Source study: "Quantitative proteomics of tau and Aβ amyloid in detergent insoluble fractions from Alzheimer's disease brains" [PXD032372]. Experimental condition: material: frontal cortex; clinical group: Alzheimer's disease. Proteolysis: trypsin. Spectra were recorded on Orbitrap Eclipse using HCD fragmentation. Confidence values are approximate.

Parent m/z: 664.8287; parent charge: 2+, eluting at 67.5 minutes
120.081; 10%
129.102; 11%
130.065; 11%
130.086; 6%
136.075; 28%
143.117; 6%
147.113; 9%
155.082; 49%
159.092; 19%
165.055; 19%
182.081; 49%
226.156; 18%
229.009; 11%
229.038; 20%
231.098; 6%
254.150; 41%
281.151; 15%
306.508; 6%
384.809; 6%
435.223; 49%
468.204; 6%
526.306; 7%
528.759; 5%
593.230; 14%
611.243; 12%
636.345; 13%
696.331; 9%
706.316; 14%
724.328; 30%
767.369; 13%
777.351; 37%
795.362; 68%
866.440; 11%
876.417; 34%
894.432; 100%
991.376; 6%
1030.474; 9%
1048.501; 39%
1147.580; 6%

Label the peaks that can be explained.
136.075,imm(Y)
155.082,internal PG
182.081,y1+
231.098,a2+
254.150,internal VPG
281.151,y2+
435.223,y4+
593.230,b6-H2O+
611.243,b6+
696.331,a7+
706.316,b7-H2O+
724.328,b7+
767.369,a8+
777.351,b8-H2O+
795.362,b8+
866.440,a9+
876.417,b9-H2O+
894.432,b9+
1048.501,b11+
1147.580,b12+

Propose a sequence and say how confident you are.
  EEGSAHLAVPGVY, 99%

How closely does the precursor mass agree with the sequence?
The calculated m/z comes out at 664.8277, for an error of +1.5 ppm.

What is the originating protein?
UBX domain-containing protein 6 (UBXN6, Q9BZV1), residues 110 to 122.

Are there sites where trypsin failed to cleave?
Missed sites: 0.